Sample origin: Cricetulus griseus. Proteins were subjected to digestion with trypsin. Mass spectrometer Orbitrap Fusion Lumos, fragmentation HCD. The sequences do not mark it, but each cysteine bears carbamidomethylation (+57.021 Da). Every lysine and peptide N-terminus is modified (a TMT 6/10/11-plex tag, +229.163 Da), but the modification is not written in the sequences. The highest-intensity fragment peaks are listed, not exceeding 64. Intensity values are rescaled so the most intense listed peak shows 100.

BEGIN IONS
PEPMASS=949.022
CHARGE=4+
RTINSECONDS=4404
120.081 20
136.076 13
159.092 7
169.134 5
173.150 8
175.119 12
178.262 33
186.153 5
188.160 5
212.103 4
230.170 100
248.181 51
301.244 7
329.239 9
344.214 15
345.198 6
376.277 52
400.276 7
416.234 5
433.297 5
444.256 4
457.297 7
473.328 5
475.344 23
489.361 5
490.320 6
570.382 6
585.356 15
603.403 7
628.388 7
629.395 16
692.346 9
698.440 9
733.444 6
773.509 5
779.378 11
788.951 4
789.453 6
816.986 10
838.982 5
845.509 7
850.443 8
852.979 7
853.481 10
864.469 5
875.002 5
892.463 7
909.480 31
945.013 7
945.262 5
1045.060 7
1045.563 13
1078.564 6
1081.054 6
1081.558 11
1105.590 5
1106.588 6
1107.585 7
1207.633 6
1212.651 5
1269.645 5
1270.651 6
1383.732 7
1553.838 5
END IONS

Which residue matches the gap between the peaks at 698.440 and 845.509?
The step is 147.069; phenylalanine (F) has residue mass 147.068 and matches it.

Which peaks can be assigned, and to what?
120.081 [imm. F] | 230.170 [tag ion] | 344.214 [b1] | 376.277 [y1] | 457.297 [b2] | 490.320 [y2] | 585.356 [b3] | 603.403 [y3] | 629.395 [y9^2+] | 698.440 [b4] | 773.509 [y5] | 788.951 [b9^2+] | 789.453 [b9^2+ iso1] | 816.986 [y12^2+] | 845.509 [b5] | 852.979 [b10^2+] | 853.481 [b10^2+ iso1] | 1045.060 [y16^2+] | 1045.563 [y16^2+ iso1] | 1081.054 [b14^2+] | 1081.558 [b14^2+ iso1] | 1105.590 [b7] | 1106.588 [b7 iso1] | 1107.585 [b7 iso2]

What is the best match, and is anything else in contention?
NLQLFMENKQPEDDLFDRLNTGILNK, 99%